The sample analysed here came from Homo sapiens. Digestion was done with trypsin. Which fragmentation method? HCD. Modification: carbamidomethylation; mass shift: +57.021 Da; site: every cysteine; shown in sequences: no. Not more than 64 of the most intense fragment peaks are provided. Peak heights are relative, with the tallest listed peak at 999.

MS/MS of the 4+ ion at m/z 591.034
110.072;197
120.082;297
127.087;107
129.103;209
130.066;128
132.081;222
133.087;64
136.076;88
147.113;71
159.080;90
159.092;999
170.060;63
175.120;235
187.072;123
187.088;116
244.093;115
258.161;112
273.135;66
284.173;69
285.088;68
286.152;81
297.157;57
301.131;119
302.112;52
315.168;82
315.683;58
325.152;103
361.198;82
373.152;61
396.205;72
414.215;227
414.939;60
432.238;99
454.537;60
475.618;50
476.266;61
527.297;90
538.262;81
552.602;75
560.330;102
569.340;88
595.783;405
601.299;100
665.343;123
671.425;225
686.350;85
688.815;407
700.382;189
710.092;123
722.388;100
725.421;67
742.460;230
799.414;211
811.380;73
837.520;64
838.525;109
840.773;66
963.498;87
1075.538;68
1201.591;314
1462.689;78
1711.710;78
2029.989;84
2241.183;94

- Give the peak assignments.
  imm W 159.092, y10²⁺ 688.815, y9²⁺ 595.783, y1 175.120, b3 414.215, b7 799.414, imm H 110.072, b2 301.131, y4 560.330, y3 432.238, b4 527.297, imm Y 136.076, y2 361.198, y8²⁺ 538.262, b3-H2O 396.205, y8 1075.538, a2 273.135, int WD 302.112

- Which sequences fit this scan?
  HYLLSQGWWDEEQEKAWR, probability 0.99